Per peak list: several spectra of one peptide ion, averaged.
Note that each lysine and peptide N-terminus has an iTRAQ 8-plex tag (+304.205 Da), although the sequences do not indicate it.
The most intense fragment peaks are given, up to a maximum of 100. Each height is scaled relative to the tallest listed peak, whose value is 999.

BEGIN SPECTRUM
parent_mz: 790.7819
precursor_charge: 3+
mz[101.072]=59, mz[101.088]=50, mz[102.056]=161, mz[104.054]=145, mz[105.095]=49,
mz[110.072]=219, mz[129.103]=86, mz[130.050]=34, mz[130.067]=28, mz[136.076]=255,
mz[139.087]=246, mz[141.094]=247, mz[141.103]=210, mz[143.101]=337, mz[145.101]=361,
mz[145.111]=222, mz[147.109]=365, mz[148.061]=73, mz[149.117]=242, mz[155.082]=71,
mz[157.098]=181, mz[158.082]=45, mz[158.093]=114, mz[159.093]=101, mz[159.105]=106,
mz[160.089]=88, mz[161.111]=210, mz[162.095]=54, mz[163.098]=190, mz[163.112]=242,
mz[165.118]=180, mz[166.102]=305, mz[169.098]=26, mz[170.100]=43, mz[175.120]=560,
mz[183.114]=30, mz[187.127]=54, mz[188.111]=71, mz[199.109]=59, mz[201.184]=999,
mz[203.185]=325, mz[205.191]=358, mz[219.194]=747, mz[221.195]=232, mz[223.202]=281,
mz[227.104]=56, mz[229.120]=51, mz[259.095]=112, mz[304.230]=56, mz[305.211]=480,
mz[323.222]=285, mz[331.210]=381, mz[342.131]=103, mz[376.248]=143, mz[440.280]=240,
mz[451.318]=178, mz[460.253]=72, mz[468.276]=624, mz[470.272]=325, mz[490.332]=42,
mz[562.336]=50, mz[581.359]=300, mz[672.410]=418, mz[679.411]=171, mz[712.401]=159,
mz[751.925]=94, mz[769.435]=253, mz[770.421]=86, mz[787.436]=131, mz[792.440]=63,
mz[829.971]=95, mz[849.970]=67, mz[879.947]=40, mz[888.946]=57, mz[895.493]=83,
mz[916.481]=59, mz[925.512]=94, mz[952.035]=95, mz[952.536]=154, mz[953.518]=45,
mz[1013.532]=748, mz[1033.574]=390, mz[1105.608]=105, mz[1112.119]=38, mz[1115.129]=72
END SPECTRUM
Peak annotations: 175.120 [y_1], 331.210 [y_3], 460.253 [y_4], 672.410 [y_6], 787.436 [y_7], 916.481 [y_8], 1013.532 [y_9], 751.925 [y_11^2], 829.971 [y_13^2], 895.493 [y_14^2], 952.035 [y_15^2], 468.276 [b_1], 581.359 [b_2], 712.401 [b_3], 769.435 [b_4], 925.512 [b_6], 679.411 [b_7^2], 849.970 [b_10^2], 158.093 [y_1-NH3], 770.421 [y_7-NH3], 440.280 [a_1], 342.131 [int PED], 102.056 [imm. E], 104.054 [imm. M], 136.076 [imm. Y], 305.211 [whole tag], 952.536 [y_15^2 isotope]
Peptide: YLMGVGKPEDLVEGVR (high)
Formula: C92[13C]14H176N26[15N]2O30S
Intensity explained: 38%
Protein match: Queuine tRNA-ribosyltransferase (tgt, P0A847)
Residues: 242-257
Protein's organism: Escherichia coli

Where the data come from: Organism: Escherichia coli. Method used for fragmentation: HCD.